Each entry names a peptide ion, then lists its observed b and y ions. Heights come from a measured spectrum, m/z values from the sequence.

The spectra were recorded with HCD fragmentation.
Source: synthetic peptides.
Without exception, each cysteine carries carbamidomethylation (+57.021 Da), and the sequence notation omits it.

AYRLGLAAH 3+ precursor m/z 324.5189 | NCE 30
156.077 / 100 y(1)
196.108 / 2 b(3) 2+
227.114 / 21 y(2)
235.108 / 1 b(2)
298.151 / 15 y(3)
369.224 / 11 y(7) 2+
391.209 / 11 b(3)
411.235 / 3 y(4)
450.756 / 18 y(8) 2+
468.257 / 4 y(5)
561.314 / 12 b(5)
581.341 / 2 y(6)
674.398 / 16 b(6)
745.436 / 18 b(7)

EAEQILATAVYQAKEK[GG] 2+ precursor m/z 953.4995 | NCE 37
201.087 / 37 b(2)
261.156 / 25 y(1)
330.130 / 32 b(3)
390.198 / 19 y(2)
458.188 / 47 b(4)
518.293 / 100 y(3)
571.272 / 27 b(5)
589.330 / 74 y(4)
684.356 / 5 b(6)
717.389 / 23 y(5)
755.393 / 6 b(7)
880.452 / 53 y(6)
979.521 / 23 y(7)
1050.558 / 20 y(8)
1151.605 / 32 y(9)
1222.643 / 31 y(10)
1335.727 / 23 y(11)
1448.811 / 10 y(12)

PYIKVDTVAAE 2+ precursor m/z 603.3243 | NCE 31
148.060 / 100 y(1)
219.098 / 99 y(2)
261.123 / 35 b(2)
290.135 / 20 y(3)
358.703 / 3 b(6) 2+
374.207 / 14 b(3)
389.203 / 2 y(4)
409.226 / 6 b(7) 2+
458.761 / 13 b(8) 2+
494.279 / 29 b(9) 2+
502.302 / 9 b(4)
529.798 / 8 b(10) 2+
601.371 / 11 b(5)
716.398 / 10 b(6)
817.445 / 18 b(7)
832.441 / 7 y(8)
916.514 / 37 b(8)
945.525 / 16 y(9)
987.551 / 39 b(9)
1058.588 / 10 b(10)
1108.589 / 5 y(10)

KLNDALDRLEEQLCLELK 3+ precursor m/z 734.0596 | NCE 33
147.113 / 58 y(1)
242.186 / 31 b(2)
260.197 / 92 y(2)
356.229 / 8 b(3)
389.239 / 15 y(3)
463.756 / 8 b(8) 2+
471.256 / 19 b(4)
502.324 / 12 y(4)
542.293 / 4 b(5)
584.820 / 8 b(10) 2+
649.341 / 15 b(11) 2+
662.354 / 19 y(5)
713.370 / 27 b(12) 2+
715.887 / 19 y(11) 2+
769.912 / 31 b(13) 2+
770.404 / 31 b(7)
773.401 / 8 y(12) 2+
775.438 / 8 y(6)
829.943 / 15 y(13) 2+
849.928 / 35 b(14) 2+
865.461 / 42 y(14) 2+
903.497 / 8 y(7)
906.470 / 15 b(15) 2+
922.975 / 19 y(15) 2+
970.991 / 38 b(16) 2+
979.996 / 100 y(16) 2+
1027.533 / 8 b(17) 2+
1032.539 / 8 y(8)
1036.538 / 69 y(17) 2+

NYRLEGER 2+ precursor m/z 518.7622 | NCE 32
175.119 / 100 y(1)
278.114 / 15 b(2)
304.162 / 2 y(2)
361.183 / 53 y(3)
380.209 / 10 y(6) 2+
434.215 / 15 b(3)
461.741 / 13 y(7) 2+
490.226 / 24 y(4)
547.299 / 6 b(4)
603.310 / 51 y(5)
676.341 / 40 b(5)
733.363 / 10 b(6)
862.405 / 61 b(7)

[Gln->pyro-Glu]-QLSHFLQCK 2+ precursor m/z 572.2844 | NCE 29
147.113 / 39 y(1)
225.123 / 5 b(2)
307.143 / 100 y(2)
416.710 / 74 y(6) 2+
435.202 / 37 y(3)
449.214 / 86 b(4)
460.226 / 53 y(7) 2+
548.286 / 66 y(4)
596.283 / 78 b(5)
695.354 / 98 y(5)
709.367 / 69 b(6)
832.413 / 13 y(6)
837.425 / 73 b(7)
919.445 / 11 y(7)
997.456 / 21 b(8)

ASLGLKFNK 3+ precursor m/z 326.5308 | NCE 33
131.081 / 45 y(2) 2+
147.113 / 35 y(1)
159.076 / 20 b(2)
261.156 / 57 y(2)
268.663 / 8 y(4) 2+
325.205 / 6 y(5) 2+
353.716 / 20 y(6) 2+
408.224 / 100 y(3)
410.258 / 11 y(7) 2+
453.774 / 5 y(8) 2+
536.319 / 61 y(4)
649.403 / 13 y(5)
706.425 / 79 y(6)

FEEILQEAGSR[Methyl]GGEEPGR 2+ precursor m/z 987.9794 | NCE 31
175.119 / 5 y(1)
277.118 / 7 b(2)
329.193 / 100 y(3)
406.161 / 25 b(3)
458.236 / 22 y(4)
519.245 / 8 b(4)
543.768 / 25 y(11) 2+
701.321 / 22 y(7)
728.861 / 6 y(14) 2+
785.403 / 29 y(15) 2+
849.924 / 40 y(16) 2+
889.430 / 6 b(7)
960.467 / 7 b(8)
1517.723 / 15 b(14)
1646.766 / 56 b(15)